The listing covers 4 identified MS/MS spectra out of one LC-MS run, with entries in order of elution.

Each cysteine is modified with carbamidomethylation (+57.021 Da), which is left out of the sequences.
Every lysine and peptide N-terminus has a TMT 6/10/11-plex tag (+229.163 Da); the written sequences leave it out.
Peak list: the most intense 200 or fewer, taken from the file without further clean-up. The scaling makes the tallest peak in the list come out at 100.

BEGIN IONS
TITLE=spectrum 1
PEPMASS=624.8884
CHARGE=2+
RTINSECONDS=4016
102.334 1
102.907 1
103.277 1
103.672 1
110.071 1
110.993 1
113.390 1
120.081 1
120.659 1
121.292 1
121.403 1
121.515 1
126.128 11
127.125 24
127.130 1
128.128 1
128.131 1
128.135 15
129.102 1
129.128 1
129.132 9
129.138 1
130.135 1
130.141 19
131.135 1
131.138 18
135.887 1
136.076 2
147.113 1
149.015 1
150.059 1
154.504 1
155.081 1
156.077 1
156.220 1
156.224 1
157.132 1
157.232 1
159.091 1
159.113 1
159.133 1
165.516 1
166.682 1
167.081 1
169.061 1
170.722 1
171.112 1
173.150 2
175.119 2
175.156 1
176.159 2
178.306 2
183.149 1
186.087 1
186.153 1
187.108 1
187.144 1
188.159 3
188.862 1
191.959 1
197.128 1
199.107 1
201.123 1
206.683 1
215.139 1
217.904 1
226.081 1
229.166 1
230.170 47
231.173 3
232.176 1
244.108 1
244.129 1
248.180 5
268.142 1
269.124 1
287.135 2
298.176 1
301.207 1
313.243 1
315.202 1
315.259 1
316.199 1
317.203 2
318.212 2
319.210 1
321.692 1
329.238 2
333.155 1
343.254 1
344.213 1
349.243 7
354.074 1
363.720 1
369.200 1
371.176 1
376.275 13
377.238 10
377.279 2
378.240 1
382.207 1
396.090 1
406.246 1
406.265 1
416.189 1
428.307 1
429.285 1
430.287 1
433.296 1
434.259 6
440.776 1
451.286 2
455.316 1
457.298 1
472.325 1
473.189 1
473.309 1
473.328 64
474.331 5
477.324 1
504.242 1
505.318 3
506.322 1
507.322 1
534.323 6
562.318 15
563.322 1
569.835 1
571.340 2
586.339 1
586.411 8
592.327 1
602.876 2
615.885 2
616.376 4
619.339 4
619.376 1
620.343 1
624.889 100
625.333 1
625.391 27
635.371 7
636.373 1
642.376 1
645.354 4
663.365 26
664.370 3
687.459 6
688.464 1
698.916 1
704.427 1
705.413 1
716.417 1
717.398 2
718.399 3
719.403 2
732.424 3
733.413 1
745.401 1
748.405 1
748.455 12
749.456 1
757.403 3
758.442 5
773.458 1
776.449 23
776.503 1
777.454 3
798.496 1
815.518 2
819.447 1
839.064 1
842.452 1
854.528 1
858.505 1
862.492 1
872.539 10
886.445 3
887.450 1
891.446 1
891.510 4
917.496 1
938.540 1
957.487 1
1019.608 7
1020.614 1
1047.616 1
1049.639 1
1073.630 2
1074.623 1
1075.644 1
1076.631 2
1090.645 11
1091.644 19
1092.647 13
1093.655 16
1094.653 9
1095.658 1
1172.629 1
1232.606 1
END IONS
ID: FGQTLPK (prob. 0.99)
Theoretical neutral mass: 1247.7644 Da
Protein's organism: Mus musculus
Observed mass: 1247.762 Da
Residues the ladder does not order: none
Fragment assignments: 120.081 = Imm-F; 126.128 = reporter ion; 127.125 = reporter ion; 127.130 = reporter ion; 128.128 = reporter ion; 128.131 = reporter ion; 128.135 = reporter ion; 129.128 = reporter ion; 129.132 = reporter ion; 129.138 = reporter ion; 130.135 = reporter ion; 130.141 = reporter ion; 131.135 = reporter ion; 131.138 = reporter ion; 186.087 = GQ internal; 187.144 = TL-CO internal; 197.128 = TL-H2O internal; 215.139 = TL internal; 230.170 = tag ion; 231.173 = tag ion isotope; 232.176 = tag ion 2nd isotope; 269.124 = GQT-H2O internal; 287.135 = GQT internal; 349.243 = a1; 376.275 = y1; 377.238 = b1; 377.279 = y1 isotope; 378.240 = b1 isotope; 406.265 = a2; 434.259 = b2; 455.316 = y2-H2O; 473.328 = y2; 474.331 = y2 isotope; 534.323 = a3; 562.318 = b3; 563.322 = b3 isotope; 586.411 = y3; 615.885 = prec-H2O^2+; 616.376 = prec-NH3^2+; 624.889 = prec^2+; 625.391 = prec^2+ isotope; 635.371 = a4; 636.373 = a4 isotope; 645.354 = b4-H2O; 663.365 = b4; 664.370 = b4 isotope; 687.459 = y4; 688.464 = y4 isotope; 748.455 = a5; 749.456 = a5 isotope; 758.442 = b5-H2O; 776.449 = b5; 777.454 = b5 isotope; 798.496 = y5-NH3; 815.518 = y5; 854.528 = y6-H2O; 872.539 = y6

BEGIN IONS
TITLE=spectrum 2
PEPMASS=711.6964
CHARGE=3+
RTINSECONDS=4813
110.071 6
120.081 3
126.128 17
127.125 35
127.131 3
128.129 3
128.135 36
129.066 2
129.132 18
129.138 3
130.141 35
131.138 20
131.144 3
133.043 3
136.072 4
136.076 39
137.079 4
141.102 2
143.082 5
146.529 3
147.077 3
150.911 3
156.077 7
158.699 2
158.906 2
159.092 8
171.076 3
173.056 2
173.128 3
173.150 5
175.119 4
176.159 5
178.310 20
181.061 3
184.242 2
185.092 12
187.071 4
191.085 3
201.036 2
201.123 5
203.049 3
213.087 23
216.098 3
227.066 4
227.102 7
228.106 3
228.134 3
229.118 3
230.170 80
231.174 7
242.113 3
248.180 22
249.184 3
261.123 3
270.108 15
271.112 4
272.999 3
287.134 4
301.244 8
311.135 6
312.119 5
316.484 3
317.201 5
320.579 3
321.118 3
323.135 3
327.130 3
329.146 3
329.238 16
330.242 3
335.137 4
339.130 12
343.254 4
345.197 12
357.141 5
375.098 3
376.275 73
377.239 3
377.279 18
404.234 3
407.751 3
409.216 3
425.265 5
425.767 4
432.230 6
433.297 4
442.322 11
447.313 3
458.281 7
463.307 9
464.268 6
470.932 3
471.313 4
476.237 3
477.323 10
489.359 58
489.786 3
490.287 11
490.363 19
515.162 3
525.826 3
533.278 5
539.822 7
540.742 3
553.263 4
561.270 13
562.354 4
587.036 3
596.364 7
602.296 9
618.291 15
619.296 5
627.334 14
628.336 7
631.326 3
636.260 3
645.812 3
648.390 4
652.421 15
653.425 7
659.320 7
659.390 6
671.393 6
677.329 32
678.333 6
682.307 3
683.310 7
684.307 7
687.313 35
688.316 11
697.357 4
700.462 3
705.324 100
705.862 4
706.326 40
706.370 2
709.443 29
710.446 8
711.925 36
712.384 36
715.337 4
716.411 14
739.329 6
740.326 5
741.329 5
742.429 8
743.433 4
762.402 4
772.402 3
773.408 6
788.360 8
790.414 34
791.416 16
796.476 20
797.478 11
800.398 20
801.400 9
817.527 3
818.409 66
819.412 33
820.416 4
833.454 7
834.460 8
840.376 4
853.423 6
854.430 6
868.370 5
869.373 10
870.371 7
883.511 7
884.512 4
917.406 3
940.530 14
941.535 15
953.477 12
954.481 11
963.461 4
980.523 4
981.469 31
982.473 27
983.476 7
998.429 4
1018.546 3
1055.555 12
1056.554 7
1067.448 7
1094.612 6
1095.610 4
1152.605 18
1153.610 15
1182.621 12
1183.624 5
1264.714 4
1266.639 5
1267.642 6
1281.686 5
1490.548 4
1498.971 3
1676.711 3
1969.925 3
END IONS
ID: DSEGSLYPDGSSGYLK (prob. 0.99)
Theoretical neutral mass: 2132.0679 Da
Protein's organism: Mus musculus
Observed mass: 2132.067 Da
Residues the ladder does not order: none
Fragment assignments: 126.128 = reporter ion; 127.125 = reporter ion; 127.131 = reporter ion; 128.129 = reporter ion; 128.135 = reporter ion; 129.132 = reporter ion; 129.138 = reporter ion; 130.141 = reporter ion; 131.138 = reporter ion; 131.144 = reporter ion; 136.076 = Imm-Y; 137.079 = Imm-Y isotope; 173.056 = DG internal; 173.128 = SL-CO internal; 185.092 = PD-CO internal; 187.071 = EG internal; 201.123 = SL internal; 213.087 = PD internal; 230.170 = tag ion; 231.174 = tag ion isotope; 261.123 = YP internal; 270.108 = PDG internal; 271.112 = PDG internal isotope; 317.201 = a1; 345.197 = b1; 357.141 = PDGS internal; 376.275 = y1; 377.279 = y1 isotope; 404.234 = a2; 432.230 = b2; 489.359 = y2; 490.363 = y2 isotope; 533.278 = a3; 561.270 = b3; 618.291 = b4; 619.296 = b4 isotope; 652.421 = y3; 653.425 = y3 isotope; 677.329 = a5; 678.333 = a5 isotope; 687.313 = b5-H2O; 688.316 = b5-H2O isotope; 705.324 = b5; 706.326 = b5 isotope; 709.443 = y4; 710.446 = y4 isotope; 790.414 = a6; 791.416 = a6 isotope; 796.476 = y5; 797.478 = y5 isotope; 800.398 = b6-H2O; 801.400 = b6-H2O isotope; 818.409 = b6; 819.412 = b6 isotope; 820.416 = b6 2nd isotope; 883.511 = y6; 884.512 = y6 isotope; 940.530 = y7; 941.535 = y7 isotope; 953.477 = a7; 954.481 = a7 isotope; 963.461 = b7-H2O; 981.469 = b7; 982.473 = b7 isotope; 983.476 = b7 2nd isotope; 1055.555 = y8; 1056.554 = y8 isotope; 1152.605 = y9; 1153.610 = y9 isotope

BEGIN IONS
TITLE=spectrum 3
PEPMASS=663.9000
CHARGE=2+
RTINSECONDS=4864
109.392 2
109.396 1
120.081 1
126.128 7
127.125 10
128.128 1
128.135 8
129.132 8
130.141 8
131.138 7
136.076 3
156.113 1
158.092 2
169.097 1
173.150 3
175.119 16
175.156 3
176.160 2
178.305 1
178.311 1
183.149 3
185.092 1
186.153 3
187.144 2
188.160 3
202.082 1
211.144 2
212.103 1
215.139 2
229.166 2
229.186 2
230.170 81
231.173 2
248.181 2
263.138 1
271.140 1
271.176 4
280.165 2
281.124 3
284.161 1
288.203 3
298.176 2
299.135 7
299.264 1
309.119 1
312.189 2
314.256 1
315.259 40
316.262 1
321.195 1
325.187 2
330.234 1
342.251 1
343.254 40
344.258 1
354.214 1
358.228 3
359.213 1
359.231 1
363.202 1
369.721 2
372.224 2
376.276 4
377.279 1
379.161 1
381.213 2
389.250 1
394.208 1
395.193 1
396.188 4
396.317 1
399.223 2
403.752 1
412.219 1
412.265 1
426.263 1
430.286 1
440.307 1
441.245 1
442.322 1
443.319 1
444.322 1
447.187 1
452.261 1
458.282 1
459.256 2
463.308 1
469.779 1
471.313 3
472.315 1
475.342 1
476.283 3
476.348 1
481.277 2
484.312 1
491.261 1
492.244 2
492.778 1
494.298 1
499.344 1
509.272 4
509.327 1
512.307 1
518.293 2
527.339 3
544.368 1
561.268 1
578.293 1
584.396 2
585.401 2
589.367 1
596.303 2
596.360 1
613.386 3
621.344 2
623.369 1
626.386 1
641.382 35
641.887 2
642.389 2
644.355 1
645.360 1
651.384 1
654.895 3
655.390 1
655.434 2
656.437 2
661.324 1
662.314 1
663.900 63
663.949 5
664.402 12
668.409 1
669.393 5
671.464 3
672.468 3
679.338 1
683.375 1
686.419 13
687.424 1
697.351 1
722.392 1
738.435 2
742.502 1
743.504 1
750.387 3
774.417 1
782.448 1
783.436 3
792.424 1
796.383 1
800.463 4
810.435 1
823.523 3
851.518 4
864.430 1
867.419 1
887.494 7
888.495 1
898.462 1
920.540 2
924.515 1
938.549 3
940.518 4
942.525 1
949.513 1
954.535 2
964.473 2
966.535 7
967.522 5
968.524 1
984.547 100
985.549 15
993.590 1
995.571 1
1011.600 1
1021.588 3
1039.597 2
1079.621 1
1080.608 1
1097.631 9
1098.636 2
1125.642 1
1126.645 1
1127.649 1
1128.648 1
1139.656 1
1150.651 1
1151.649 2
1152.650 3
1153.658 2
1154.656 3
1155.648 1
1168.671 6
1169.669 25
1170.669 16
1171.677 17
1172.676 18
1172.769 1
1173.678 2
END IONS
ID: LPSNPISTLR (prob. 0.99)
Theoretical neutral mass: 1325.7870 Da
Protein's organism: Mus musculus
Observed mass: 1325.785 Da
Residues the ladder does not order: none
Fragment assignments: 126.128 = reporter ion; 127.125 = reporter ion; 128.128 = reporter ion; 128.135 = reporter ion; 129.132 = reporter ion; 130.141 = reporter ion; 131.138 = reporter ion; 158.092 = y1-NH3; 175.119 = y1; 183.149 = PI-CO internal; 185.092 = PS internal; 187.144 = TL-CO internal; 202.082 = SN internal; 211.144 = PI internal; 212.103 = NP internal; 215.139 = TL internal; 230.170 = tag ion; 231.173 = tag ion isotope; 271.176 = y2-NH3; 280.165 = PIS-H2O internal; 281.124 = PSN-H2O internal; 288.203 = y2; 298.176 = PIS internal; 299.135 = PSN internal; 315.259 = a1; 316.262 = a1 isotope; 325.187 = NPI internal; 343.254 = b1; 344.258 = b1 isotope; 372.224 = y3-NH3; 389.250 = y3; 396.188 = PSNP internal; 399.223 = PIST internal; 412.219 = SNPI internal; 440.307 = b2; 459.256 = y4-NH3; 476.283 = y4; 492.778 = y9^2+; 499.344 = a3; 509.272 = PSNPI internal; 509.327 = b3-H2O; 512.307 = PISTL internal; 527.339 = b3; 589.367 = y5; 596.303 = PSNPIS internal; 613.386 = a4; 623.369 = b4-H2O; 641.382 = b4; 642.389 = b4 isotope; 654.895 = prec-H2O^2+; 663.900 = prec^2+; 664.402 = prec^2+ isotope; 668.409 = y6-H2O; 669.393 = y6-NH3; 686.419 = y6; 687.424 = y6 isotope; 738.435 = b5; 782.448 = y7-H2O; 783.436 = y7-NH3; 800.463 = y7; 823.523 = a6; 851.518 = b6; 887.494 = y8; 888.495 = y8 isotope; 920.540 = b7-H2O; 938.549 = b7; 966.535 = y9-H2O; 967.522 = y9-NH3; 968.524 = y9-NH3 isotope; 984.547 = y9; 985.549 = y9 isotope; 1011.600 = a8; 1021.588 = b8-H2O; 1039.597 = b8

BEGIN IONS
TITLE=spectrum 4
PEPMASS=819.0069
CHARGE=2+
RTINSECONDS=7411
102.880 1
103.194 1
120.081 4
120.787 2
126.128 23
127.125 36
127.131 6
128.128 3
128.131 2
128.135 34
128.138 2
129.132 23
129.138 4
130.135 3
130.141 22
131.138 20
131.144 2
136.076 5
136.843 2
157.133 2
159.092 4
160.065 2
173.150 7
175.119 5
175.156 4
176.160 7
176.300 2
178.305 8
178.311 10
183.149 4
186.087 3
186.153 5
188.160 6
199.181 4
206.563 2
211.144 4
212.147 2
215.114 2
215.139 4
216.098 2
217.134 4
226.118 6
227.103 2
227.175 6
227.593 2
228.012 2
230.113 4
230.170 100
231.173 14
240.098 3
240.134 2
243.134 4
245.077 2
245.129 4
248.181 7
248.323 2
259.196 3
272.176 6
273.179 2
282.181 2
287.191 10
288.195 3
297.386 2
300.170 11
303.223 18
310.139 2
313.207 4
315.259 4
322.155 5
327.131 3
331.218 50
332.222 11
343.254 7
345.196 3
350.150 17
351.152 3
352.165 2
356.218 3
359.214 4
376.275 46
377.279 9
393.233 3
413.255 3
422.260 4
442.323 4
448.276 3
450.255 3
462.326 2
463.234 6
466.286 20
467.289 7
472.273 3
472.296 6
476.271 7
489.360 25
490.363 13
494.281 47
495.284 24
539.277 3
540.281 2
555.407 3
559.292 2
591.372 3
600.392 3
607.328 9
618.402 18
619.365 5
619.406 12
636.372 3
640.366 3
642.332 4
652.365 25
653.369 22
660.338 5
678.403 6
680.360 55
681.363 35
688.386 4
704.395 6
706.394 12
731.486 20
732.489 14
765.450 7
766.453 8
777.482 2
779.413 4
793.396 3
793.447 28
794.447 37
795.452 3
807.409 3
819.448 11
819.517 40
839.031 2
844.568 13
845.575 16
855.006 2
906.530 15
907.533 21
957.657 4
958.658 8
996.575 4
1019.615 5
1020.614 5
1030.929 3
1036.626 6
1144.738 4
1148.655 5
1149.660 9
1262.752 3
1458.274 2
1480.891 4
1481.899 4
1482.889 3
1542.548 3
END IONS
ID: TYWIIIELK (prob. 0.99)
Theoretical neutral mass: 1636.0006 Da
Protein's organism: Mus musculus
Observed mass: 1635.999 Da
Residues the ladder does not order: none
Fragment assignments: 126.128 = reporter ion; 127.125 = reporter ion; 127.131 = reporter ion; 128.128 = reporter ion; 128.131 = reporter ion; 128.135 = reporter ion; 128.138 = reporter ion; 129.132 = reporter ion; 129.138 = reporter ion; 130.135 = reporter ion; 130.141 = reporter ion; 131.138 = reporter ion; 131.144 = reporter ion; 136.076 = Imm-Y; 159.092 = Imm-W; 199.181 = II-CO internal; 215.139 = IE-CO internal; 227.175 = II internal; 230.170 = tag ion; 231.173 = tag ion isotope; 243.134 = IE internal; 272.176 = WI-CO internal; 273.179 = WI-CO internal isotope; 300.170 = WI internal; 303.223 = a1; 322.155 = YW-CO internal; 331.218 = b1; 332.222 = b1 isotope; 350.150 = YW internal; 351.152 = YW internal isotope; 356.218 = IIE internal; 376.275 = y1; 377.279 = y1 isotope; 413.255 = WII internal; 463.234 = YWI internal; 466.286 = a2; 467.289 = a2 isotope; 476.271 = b2-H2O; 489.360 = y2; 490.363 = y2 isotope; 494.281 = b2; 495.284 = b2 isotope; 600.392 = y3-H2O; 618.402 = y3; 619.406 = y3 isotope; 652.365 = a3; 680.360 = b3; 681.363 = b3 isotope; 731.486 = y4; 732.489 = y4 isotope; 765.450 = a4; 793.447 = b4; 844.568 = y5; 906.530 = b5; 957.657 = y6; 1019.615 = b6; 1020.614 = b6 isotope; 1148.655 = b7

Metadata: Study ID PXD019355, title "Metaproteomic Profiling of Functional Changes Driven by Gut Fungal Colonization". The sample comes from Mus musculus. Gnotobiotic mice were colonized with a bacterial consortium, a fungal consortium, both, or kept germ-free to study how gut fungi change the host proteome. Jejunal tissue was analysed with TMT 6-plex labelling, with several samples mixed in each run. Recorded for this sample: material: jejunal tissue. Digestion of the proteins employed trypsin. The peptide ions were fragmented by HCD; the mass spectrometer was Orbitrap Fusion Lumos.